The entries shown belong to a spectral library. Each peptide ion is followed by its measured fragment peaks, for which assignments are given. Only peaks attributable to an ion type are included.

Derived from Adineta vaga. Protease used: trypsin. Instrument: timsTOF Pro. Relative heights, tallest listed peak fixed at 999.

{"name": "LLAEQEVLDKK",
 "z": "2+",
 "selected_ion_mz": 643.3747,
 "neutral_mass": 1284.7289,
 "mz_array": [227.177,275.209,298.212,329.147,357.179,357.218,390.237,427.261,442.233,458.188,485.309,485.766,486.261,494.771,503.320,521.777,530.290,538.285,555.314,586.831,602.390,634.866,666.349,684.354,713.423,731.431,783.423,841.470,842.464,859.489,970.519,971.521,988.533,1011.546,1041.562,1042.544,1059.569,1172.652],
 "intensity_array": [148,218,86,52,60,33,172,41,91,140,31,97,105,80,268,36,311,31,47,404,207,91,41,78,124,426,90,44,199,415,49,54,363,32,51,98,999,37],
 "label": ["b(2)","y(2)","b(3)","internal AEQ","internal QEV","y(6)-H2O 2+","y(3)","b(4)","internal LAEQ","internal AEQE","y(4)-H2O","y(8)-H2O 2+","y(8)-NH3 2+","y(8) 2+","y(4)","y(9)-NH3 2+","y(9) 2+","b(5)-NH3","b(5)","y(10) 2+","y(5)","prec-NH3 2+","b(6)-H2O","b(6)","y(6)-H2O","y(6)","b(7)","y(7)-H2O","y(7)-NH3","y(7)","y(8)-H2O","y(8)-NH3","y(8)","b(9)","y(9)-H2O","y(9)-NH3","y(9)","y(10)"]}
P(correct): 99%

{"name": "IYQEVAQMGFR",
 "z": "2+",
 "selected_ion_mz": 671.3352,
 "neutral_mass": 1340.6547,
 "mz_array": [249.161,277.155,292.129,379.210,404.709,405.213,428.217,493.221,510.250,520.240,524.258,533.263,534.257,606.282,614.795,633.319,638.310,692.322,704.360,709.344,808.416,919.441,937.455,1048.489,1065.515,1228.581],
 "intensity_array": [198,108,148,193,55,253,41,54,240,86,359,194,196,98,112,58,357,49,56,999,775,67,771,186,484,98],
 "label": ["a(2)","b(2)","internal YQ","y(3)","y(7) 2+","b(3)","internal QEVA","y(4)-NH3","y(4)","internal YQEV","y(9)-H2O 2+","y(9) 2+","b(4)","y(10)-NH3 2+","y(10) 2+","b(5)","y(5)","y(6)-NH3","b(6)","y(6)","y(7)","y(8)-H2O","y(8)","y(9)-NH3","y(9)","y(10)"]}
P(correct): 99%

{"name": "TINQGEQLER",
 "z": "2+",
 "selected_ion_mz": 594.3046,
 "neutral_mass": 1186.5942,
 "mz_array": [215.140,243.109,258.111,304.163,329.185,353.183,371.194,417.248,421.214,457.237,478.726,487.241,527.296,528.278,545.304,585.297,585.794,656.340,674.349,713.363,714.340,731.369,841.417,842.403,859.428,956.440,973.471],
 "intensity_array": [29,26,25,53,46,71,26,126,57,43,42,117,27,42,213,43,82,38,152,35,51,971,31,153,347,246,999],
 "label": ["b(2)","internal NQ","internal EQ","y(2)","b(3)","internal EQL-H2O","internal EQL","y(3)","y(7)-H2O 2+","b(4)","y(8)-NH3 2+","y(8) 2+","y(4)-H2O","y(4)-NH3","y(4)","prec-H2O 2+","prec-NH3 2+","y(5)-H2O","y(5)","y(6)-H2O","y(6)-NH3","y(6)","y(7)-H2O","y(7)-NH3","y(7)","y(8)-NH3","y(8)"]}
P(correct): 99%

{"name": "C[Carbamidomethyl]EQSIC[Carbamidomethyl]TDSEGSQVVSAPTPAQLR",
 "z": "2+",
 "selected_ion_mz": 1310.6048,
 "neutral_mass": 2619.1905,
 "mz_array": [416.254,418.144,487.168,505.178,584.350,600.246,618.251,782.453,853.492,940.517,994.355,1039.592,1138.669,1166.070,1210.442,1301.605,1353.749],
 "intensity_array": [52,62,99,43,235,242,161,999,302,359,67,289,82,83,124,59,47],
 "label": ["y(3)","b(3)","b(4)-H2O","b(4)","y(5)","b(5)-H2O","b(5)","y(7)","y(8)","y(9)","b(8)","y(10)","y(11)","y(22) 2+","b(10)","prec-H2O 2+","y(13)"]}
P(correct): 99%